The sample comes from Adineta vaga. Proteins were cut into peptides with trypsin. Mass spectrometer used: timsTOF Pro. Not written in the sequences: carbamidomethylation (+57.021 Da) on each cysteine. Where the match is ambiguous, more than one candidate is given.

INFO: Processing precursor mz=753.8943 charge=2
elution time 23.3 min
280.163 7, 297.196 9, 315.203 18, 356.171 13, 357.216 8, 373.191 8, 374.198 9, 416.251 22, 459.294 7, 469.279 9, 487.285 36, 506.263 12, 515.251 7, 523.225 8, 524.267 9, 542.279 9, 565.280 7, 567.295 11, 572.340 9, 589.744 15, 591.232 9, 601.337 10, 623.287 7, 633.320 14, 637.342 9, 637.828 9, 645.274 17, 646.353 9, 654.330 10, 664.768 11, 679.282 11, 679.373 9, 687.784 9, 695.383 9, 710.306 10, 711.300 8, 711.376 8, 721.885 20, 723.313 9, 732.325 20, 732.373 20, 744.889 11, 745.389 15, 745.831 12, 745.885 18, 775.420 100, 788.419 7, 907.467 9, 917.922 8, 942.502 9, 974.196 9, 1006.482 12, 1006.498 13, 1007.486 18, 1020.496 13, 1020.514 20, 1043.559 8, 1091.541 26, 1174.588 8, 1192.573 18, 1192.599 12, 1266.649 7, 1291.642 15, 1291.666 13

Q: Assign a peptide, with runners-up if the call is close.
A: SKVTANMPLTETSK
Certainty: confident
Could also be: none found

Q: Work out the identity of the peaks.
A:
- 775.42: y7
- 487.29: b5
- 1091.54: y10
- 416.25: b4
- 732.37: b7
- 315.20: b3
- 745.89: p-NH3^2 M+1
- 745.39: p-NH3^2
- 1020.50: y9
- 1291.67: y12
- 1192.60: y11
- 744.89: p-H2O^2
- 601.34: b6
- 942.50: b9
- 637.83: y12-NH3^2
- 469.28: b5-H2O
- 542.28: int. PLTET
- 297.20: b3-H2O
- 1174.59: y11-H2O
- 1043.56: b10
- 459.29: a5
- 565.28: y5

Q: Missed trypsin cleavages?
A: Missed cleavage count: 1; located after K2.

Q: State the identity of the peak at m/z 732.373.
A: m/z 732.373 is assigned as b7, that is, the first 7 residues (SKVTANM), charge 1+.

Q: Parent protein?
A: Charged multivesicular body protein 1b (EDS130_LOCUS3637, A0A813R9B5, Adineta ricciae), residues 98 to 111 (other genes whose proteins hold it: 11).

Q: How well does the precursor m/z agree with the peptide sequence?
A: Theoretical m/z 753.8952; mass error -1.3 ppm.